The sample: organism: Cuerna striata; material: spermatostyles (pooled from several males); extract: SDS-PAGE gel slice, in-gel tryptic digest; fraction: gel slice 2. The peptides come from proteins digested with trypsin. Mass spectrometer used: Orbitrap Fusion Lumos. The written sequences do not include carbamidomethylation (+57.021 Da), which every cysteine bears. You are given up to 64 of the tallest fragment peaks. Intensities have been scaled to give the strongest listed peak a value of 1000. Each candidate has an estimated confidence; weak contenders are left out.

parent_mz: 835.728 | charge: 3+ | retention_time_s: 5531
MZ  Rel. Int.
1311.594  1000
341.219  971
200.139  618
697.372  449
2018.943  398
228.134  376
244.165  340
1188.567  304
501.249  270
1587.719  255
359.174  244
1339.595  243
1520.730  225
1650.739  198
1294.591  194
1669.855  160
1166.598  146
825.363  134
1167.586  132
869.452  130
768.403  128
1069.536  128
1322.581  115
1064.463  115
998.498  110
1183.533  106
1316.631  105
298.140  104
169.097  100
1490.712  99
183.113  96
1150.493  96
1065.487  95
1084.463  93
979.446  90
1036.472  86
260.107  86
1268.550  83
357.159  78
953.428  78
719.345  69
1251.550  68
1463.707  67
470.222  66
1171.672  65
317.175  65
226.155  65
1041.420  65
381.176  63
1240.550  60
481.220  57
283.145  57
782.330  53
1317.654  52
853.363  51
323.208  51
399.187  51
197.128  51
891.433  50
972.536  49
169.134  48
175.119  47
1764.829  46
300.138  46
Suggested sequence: no peptide assigned